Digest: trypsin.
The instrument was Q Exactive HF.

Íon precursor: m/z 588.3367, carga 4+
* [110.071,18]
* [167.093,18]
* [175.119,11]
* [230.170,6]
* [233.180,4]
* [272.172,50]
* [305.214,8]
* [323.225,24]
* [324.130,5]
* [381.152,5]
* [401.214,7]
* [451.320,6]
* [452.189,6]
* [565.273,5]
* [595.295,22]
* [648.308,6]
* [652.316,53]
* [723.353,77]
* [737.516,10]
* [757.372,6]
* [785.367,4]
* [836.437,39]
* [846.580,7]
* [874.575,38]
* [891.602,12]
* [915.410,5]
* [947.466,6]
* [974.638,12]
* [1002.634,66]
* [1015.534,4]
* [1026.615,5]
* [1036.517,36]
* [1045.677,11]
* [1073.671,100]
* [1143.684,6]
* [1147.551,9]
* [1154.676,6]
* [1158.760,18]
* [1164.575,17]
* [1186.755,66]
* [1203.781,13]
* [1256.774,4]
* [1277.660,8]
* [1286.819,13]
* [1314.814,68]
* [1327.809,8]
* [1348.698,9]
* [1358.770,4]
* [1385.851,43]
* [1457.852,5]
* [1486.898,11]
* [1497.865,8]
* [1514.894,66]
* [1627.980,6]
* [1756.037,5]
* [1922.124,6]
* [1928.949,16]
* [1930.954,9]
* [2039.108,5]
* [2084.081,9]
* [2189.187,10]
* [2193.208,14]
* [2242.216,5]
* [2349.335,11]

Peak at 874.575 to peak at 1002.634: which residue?
Gap 128.059: glutamine (Q), residue mass 128.059.

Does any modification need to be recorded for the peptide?
Yep: a TMTpro tag on the N-terminus, a TMTpro tag on K1 and carbamidomethylation on H12.

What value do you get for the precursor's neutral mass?
It is 2349.318 Da, since (m/z − 1.00728) × 4 gives that value.

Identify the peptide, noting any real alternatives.
[TMTpro]-K[TMTpro]HQALQAEIAGH[Carbamidomethyl]EPR (90%)

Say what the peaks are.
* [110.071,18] imm. H
* [167.093,18] none
* [175.119,11] y1
* [230.170,6] none
* [233.180,4] none
* [272.172,50] y2
* [305.214,8] intact tag
* [323.225,24] none
* [324.130,5] internal H[Carbamidomethyl]E
* [381.152,5] internal GH[Carbamidomethyl]E
* [401.214,7] y3
* [451.320,6] none
* [452.189,6] internal AGH[Carbamidomethyl]E
* [565.273,5] none
* [595.295,22] y4
* [648.308,6] none
* [652.316,53] y5
* [723.353,77] y6
* [737.516,10] b1
* [757.372,6] none
* [785.367,4] none
* [836.437,39] y7
* [846.580,7] a2
* [874.575,38] b2
* [891.602,12] none
* [915.410,5] none
* [947.466,6] y8-H2O
* [974.638,12] a3
* [1002.634,66] b3
* [1015.534,4] none
* [1026.615,5] none
* [1036.517,36] y9
* [1045.677,11] a4
* [1073.671,100] b4
* [1143.684,6] none
* [1147.551,9] y10-NH3
* [1154.676,6] none
* [1158.760,18] a5
* [1164.575,17] y10
* [1186.755,66] b5
* [1203.781,13] none
* [1256.774,4] none
* [1277.660,8] y11
* [1286.819,13] a6
* [1314.814,68] b6
* [1327.809,8] none
* [1348.698,9] y12
* [1358.770,4] none
* [1385.851,43] b7
* [1457.852,5] none
* [1486.898,11] a8
* [1497.865,8] b8-NH3
* [1514.894,66] b8
* [1627.980,6] b9
* [1756.037,5] b11
* [1922.124,6] none
* [1928.949,16] none
* [1930.954,9] none
* [2039.108,5] none
* [2084.081,9] none
* [2189.187,10] none
* [2193.208,14] none
* [2242.216,5] none
* [2349.335,11] none

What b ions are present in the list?
b1, b2, b3, b4, b5, b6, b7, b8, b9 and b11.

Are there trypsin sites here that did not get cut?
Uncut after K1; total 1.

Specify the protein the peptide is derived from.
Spectrin alpha chain, non-erythrocytic 1 (Sptan1, P16086), residues 825 to 839 (not unique: other genes encoding it, 2).

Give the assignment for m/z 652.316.
m/z 652.316 is identified as y5, representing the last 5 residues (GHEPR), charge 1+.